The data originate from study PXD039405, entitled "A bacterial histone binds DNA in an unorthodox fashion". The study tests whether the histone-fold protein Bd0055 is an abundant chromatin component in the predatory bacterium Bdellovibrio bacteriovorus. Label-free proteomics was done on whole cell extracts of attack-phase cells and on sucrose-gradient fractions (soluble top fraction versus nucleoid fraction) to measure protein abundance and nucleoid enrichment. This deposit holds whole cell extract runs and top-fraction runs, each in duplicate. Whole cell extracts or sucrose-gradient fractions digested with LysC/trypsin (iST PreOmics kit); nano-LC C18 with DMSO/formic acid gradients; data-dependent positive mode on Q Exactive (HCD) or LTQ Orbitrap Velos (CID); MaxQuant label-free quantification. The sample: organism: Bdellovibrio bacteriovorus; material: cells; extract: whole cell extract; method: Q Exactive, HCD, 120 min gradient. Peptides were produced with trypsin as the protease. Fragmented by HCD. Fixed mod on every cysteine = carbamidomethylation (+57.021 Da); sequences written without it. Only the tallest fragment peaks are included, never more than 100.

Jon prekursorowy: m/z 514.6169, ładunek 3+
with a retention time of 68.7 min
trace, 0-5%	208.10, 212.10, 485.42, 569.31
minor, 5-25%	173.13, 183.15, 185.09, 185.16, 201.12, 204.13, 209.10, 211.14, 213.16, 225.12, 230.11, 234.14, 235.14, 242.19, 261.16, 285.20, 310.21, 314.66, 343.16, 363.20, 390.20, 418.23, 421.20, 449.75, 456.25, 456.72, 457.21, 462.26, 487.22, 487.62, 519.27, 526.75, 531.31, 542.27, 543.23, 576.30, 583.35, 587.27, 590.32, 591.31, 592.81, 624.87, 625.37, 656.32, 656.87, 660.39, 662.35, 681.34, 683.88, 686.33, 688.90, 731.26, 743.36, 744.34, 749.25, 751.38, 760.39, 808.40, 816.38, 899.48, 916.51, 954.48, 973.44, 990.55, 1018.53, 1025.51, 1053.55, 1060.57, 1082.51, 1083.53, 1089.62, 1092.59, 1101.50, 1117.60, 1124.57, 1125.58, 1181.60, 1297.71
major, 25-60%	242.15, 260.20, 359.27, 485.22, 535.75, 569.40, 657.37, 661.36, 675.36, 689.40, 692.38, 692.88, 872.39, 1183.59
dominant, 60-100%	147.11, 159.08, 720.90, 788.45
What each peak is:
147.11	y(1) +K
260.20	y(2) +I
359.27	y(3) +V
569.40	y(5) +PI
285.20	y(5) 2+
583.35	y(10) 2+
656.87	y(11) 2+ +M(ox)
692.38	y(12) 2+ +A
720.90	y(13) 2+ +G
159.08	b(2) +TG
230.11	b(3) +A
973.44	b(9)
487.22	b(9) 2+
535.75	b(10) 2+ +P
1183.59	b(11) +I
242.19	y(2)-H2O
624.87	y(11)-CH4SO 2+
660.39	y(12)-CH4SO 2+
683.88	y(12)-NH3 2+
688.90	y(13)-CH4SO 2+
212.10	b(3)-H2O
526.75	b(10)-H2O 2+
310.21	int PIV
625.37	y(11)-CH4SO 2+ 13C
692.88	y(12) 2+ 13C
Likeliest peptide: TGAM(ox)DRPVEPIVIK [0.99]
Modified residues: oxidation on M4
Monoisotopic mass: 1540.8283 Da
Precursor error: +0.4 ppm
Explained intensity: 40%
Source protein: Peptidyl-prolyl cis-trans isomerase (B9G79_17425, A0A1Z3NCP2)
Species: Bdellovibrio bacteriovorus
Precursor neutral mass: 1540.829 Da
Residues whose order the peaks leave open: D5-E9